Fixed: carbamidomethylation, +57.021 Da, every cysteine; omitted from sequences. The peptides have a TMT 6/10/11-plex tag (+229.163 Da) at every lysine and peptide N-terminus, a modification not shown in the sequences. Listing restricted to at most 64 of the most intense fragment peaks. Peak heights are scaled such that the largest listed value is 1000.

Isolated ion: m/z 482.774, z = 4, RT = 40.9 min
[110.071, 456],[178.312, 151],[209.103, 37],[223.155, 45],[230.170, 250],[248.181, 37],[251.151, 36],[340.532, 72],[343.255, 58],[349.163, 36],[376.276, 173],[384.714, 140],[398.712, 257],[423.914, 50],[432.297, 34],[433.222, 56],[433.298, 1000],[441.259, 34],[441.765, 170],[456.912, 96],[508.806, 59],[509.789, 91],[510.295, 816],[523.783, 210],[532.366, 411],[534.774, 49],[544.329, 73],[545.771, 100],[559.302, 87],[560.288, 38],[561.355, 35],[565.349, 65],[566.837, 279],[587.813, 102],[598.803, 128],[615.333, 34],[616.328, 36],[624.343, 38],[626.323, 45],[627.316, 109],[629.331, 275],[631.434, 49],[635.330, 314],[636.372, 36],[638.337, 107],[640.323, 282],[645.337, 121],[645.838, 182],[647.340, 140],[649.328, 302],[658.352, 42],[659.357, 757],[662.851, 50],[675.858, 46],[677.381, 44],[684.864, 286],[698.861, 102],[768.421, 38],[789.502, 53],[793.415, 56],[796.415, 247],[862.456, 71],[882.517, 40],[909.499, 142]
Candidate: no peptide assigned
Neutral mass: 1927.067 Da

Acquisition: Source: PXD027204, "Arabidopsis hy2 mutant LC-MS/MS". Taxon: Arabidopsis thaliana. Seedlings lysed in urea/SDS buffer, FASP digestion, TMT6 labelling, offline pre-fractionation on Ultimate 3000, nano-LC-MS/MS on Orbitrap Fusion Lumos with EASY-nLC; Proteome Discoverer 2.1 and Scaffold Q+. Experimental condition: strain: Col-4; material: seedlings; genotype: wild type; medium: half-strength Murashige and Skoog, 1% sucrose, agar; fraction: 5. The digest was prepared with trypsin. Data were collected with HCD fragmentation on Orbitrap Fusion Lumos.